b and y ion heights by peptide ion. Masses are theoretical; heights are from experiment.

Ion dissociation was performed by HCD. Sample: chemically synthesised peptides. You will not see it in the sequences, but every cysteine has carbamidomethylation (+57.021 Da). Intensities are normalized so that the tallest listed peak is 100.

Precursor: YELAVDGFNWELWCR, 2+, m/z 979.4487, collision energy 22
175.119 10 y(1)
293.113 32 b(2)
335.150 40 y(2)
406.197 33 b(3)
477.234 38 b(4)
521.229 45 y(3)
576.303 37 b(5)
634.313 20 y(4)
691.330 13 b(6)
748.351 3 b(7)
763.356 20 y(5)
776.854 4 y(12)(2+)
833.396 44 y(13)(2+)
895.420 10 b(8)
949.435 21 y(6)
1009.463 11 b(9)
1063.478 34 y(7)
1195.542 4 b(10)
1210.546 17 y(8)
1267.568 41 y(9)
1324.584 10 b(11)
1382.595 100 y(10)
1437.668 19 b(12)
1481.663 40 y(11)
1552.700 25 y(12)
1623.748 12 b(13)

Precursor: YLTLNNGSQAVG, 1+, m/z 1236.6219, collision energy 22
632.300 16 y(7)
719.372 14 b(6)
746.343 19 y(8)
776.394 6 b(7)
859.427 12 y(9)
863.426 9 b(8)
960.474 15 y(10)
991.484 29 b(9)
1062.521 58 b(10)
1161.590 100 b(11)

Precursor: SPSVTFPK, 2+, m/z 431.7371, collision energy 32
147.113 11 y(1)
185.092 41 b(2)
244.166 100 y(2)
272.124 6 b(3)
388.221 65 y(7)(2+)
391.234 18 y(3)
472.240 1 b(5)
492.282 26 y(4)
591.350 20 y(5)
678.382 84 y(6)
775.435 6 y(7)

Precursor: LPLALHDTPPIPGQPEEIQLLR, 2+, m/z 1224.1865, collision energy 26
175.119 15 y(1)
395.265 11 b(4)
529.346 6 y(4)
642.430 7 y(5)
645.408 19 b(6)
760.435 47 b(7)
844.473 6 y(15)(2+)
861.483 100 b(8)
970.515 21 y(17)(2+)
997.568 18 y(8)
1027.057 11 y(18)(2+)
1062.576 10 y(19)(2+)
1168.672 46 b(11)
1279.700 60 y(11)
1450.805 13 b(14)
1489.837 9 y(13)
1586.890 79 y(14)
1687.938 23 y(15)
1802.965 19 y(16)
1940.024 9 y(17)

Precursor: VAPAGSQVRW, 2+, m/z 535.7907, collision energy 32
171.113 6 b(2)
205.097 4 y(1)
268.166 2 b(3)
361.198 3 y(2)
450.738 100 y(8)(2+)
460.267 3 y(3)
486.257 5 y(9)(2+)
588.325 4 y(4)
675.357 7 y(5)
732.379 60 y(6)
803.416 53 y(7)
900.469 28 y(8)
971.506 2 y(9)

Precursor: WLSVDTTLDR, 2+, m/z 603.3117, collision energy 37
175.119 31 y(1)
290.146 3 y(2)
300.171 8 b(2)
387.203 4 b(3)
403.230 3 y(3)
504.278 6 y(4)
605.325 37 y(5)
702.346 3 b(6)
720.352 21 y(6)
819.421 15 y(7)
906.453 100 y(8)
1019.537 22 y(9)

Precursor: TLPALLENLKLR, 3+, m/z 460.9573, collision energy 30
175.119 6 y(1)
215.139 25 b(2)
288.203 10 y(2)
322.216 4 y(5)(2+)
386.737 6 y(6)(2+)
416.298 14 y(3)
443.279 23 y(7)(2+)
496.313 1 b(5)
499.821 55 y(8)(2+)
529.382 7 y(4)
535.340 48 y(9)(2+)
583.866 100 y(10)(2+)
643.425 18 y(5)
772.468 37 y(6)
885.552 30 y(7)
998.636 18 y(8)
1069.673 10 y(9)